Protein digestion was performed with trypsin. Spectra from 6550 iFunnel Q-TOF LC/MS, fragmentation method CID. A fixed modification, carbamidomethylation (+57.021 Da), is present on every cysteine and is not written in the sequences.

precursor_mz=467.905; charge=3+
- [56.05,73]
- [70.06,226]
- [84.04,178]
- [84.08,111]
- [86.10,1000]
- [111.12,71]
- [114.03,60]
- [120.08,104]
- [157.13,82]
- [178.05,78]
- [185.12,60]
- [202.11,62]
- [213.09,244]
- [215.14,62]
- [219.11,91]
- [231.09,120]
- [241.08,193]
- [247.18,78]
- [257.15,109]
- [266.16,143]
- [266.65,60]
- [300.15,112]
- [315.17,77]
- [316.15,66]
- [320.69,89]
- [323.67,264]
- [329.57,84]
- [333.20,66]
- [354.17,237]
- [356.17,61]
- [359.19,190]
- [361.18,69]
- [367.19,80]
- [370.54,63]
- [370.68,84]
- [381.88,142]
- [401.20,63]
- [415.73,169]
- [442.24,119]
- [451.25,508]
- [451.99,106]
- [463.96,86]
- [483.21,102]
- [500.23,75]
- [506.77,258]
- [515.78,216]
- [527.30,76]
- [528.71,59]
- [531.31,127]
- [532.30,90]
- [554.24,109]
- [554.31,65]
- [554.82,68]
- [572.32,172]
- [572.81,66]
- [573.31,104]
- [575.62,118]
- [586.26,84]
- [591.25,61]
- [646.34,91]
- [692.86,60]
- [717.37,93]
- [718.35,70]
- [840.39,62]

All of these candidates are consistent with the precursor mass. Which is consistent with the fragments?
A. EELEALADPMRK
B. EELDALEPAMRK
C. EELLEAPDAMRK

Pick A, EELEALADPMRK. Matched b and y ions per candidate: 10 for A, 2 for B and 4 for C.

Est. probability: 99%
Peaks accounted for: 86.10 is immonium L/I | 451.25 is y8²⁺ | 323.67 is y5²⁺ | 506.77 is y9-H2O²⁺ | 213.09 is DP internal | 354.17 is b3-H2O | 70.06 is immonium P | 515.78 is y9²⁺ | 241.08 is b2-H2O | 359.19 is y6²⁺ | 572.32 is y10²⁺ | 415.73 is y7²⁺ | 266.16 is y4²⁺ | 381.88 is y10³⁺ | 531.31 is y4 | 231.09 is a2 | 300.15 is LAD internal | 84.08 is immonium K-NH3 | 554.24 is b5-H2O | 483.21 is b4-H2O | 717.37 is y6 | 646.34 is y5